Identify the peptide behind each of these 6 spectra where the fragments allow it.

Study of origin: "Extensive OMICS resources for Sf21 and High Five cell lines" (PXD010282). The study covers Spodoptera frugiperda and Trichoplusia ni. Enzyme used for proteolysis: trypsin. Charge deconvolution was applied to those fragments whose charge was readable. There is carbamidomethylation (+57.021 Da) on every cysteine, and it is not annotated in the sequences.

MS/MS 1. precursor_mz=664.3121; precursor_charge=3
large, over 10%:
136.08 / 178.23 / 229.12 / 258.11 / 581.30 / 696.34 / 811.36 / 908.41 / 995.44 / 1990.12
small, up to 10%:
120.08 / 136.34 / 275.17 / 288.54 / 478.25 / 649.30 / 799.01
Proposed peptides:
#1 VEIFCYALSPDDGTTFR (0.90)
Mods: only the fixed ones
Error: +0.1 ppm
Intensity explained: 71%
Ion assignments: 581.30 is y(5), 696.34 is y(6), 811.36 is y(7), 908.41 is y(8), 995.44 is y(9), 229.12 is b(2), 649.30 is b(5), 120.08 is imm(F), 136.08 is imm(Y)

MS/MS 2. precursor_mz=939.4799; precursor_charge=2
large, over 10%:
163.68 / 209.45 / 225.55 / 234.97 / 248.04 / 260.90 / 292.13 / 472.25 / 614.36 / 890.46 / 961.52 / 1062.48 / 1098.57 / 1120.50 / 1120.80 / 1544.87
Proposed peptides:
#1 YQVEIFHAFEPSIAAR (0.90)
Mods: none
Error: -1.0 ppm
Intensity explained: 43%
Ion assignments: 614.36 is y(6), 890.46 is y(8), 961.52 is y(9), 1098.57 is y(10), 292.13 is b(2), 472.25 is y(9)-H2O^2

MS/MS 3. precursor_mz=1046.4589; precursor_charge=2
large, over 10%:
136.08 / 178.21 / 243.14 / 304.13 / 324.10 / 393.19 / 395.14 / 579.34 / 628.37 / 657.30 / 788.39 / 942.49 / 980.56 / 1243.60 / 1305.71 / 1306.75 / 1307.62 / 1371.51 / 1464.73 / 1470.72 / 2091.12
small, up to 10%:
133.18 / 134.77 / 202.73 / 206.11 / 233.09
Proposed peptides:
#1 YCAYNIGDESAAGDLVAM(+15.99)R (0.60)
Ion assignments: 393.19 is y(3), 324.10 is b(2), 395.14 is b(3), 1243.60 is y(13)-CH4SO, 1470.72 is y(15)-CH4SO, 136.08 is imm(Y)

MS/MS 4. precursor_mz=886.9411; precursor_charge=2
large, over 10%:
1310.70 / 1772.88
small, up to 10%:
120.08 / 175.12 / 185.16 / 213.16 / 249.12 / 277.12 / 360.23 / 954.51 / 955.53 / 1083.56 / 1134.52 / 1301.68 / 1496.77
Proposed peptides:
#1 FEADAREPFAIFGFR (0.90)
Mods: none
Error: -0.3 ppm
Intensity explained: 90%
Ion assignments: 175.12 is y(1), 954.51 is y(8), 1083.56 is y(9), 1310.70 is y(11), 1496.77 is y(13), 277.12 is b(2), 1134.52 is b(10), 249.12 is a(2), 1772.88 is precursor, 120.08 is imm(F)

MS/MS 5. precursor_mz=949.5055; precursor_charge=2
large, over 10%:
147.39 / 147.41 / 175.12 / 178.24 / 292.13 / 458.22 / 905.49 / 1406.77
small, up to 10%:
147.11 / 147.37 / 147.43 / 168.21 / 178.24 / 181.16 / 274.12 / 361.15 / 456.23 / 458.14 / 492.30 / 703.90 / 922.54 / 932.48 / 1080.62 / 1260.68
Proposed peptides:
#1 QYSLPTQASPTHIDVLK (0.90)
Mods: none
Error: +1.0 ppm
Intensity explained: 44%
Species: Trichoplusia ni
Ion assignments: 147.11 is y(1), 922.54 is y(8), 1080.62 is y(10), 1406.77 is y(13), 703.90 is y(13)^2, 292.13 is b(2), 274.12 is b(2)-H2O, 361.15 is b(3)-H2O

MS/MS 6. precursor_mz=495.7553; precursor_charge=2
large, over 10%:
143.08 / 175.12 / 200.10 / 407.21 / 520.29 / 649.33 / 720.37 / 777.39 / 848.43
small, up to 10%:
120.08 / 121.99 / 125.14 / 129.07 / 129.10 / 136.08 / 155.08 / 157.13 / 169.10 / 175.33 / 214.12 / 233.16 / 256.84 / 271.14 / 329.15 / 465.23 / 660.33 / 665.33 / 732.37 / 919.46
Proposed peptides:
#1 AAAGAELTMR (0.99)
Mods: none
Error: -0.4 ppm
Intensity explained: 90%
Ion assignments: 175.12 is y(1), 407.21 is y(3), 520.29 is y(4), 649.33 is y(5), 720.37 is y(6), 777.39 is y(7), 848.43 is y(8), 919.46 is y(9), 143.08 is b(2), 214.12 is b(3), 271.14 is b(4), 129.07 is internal AG, 200.10 is internal AAG, 329.15 is internal AGAE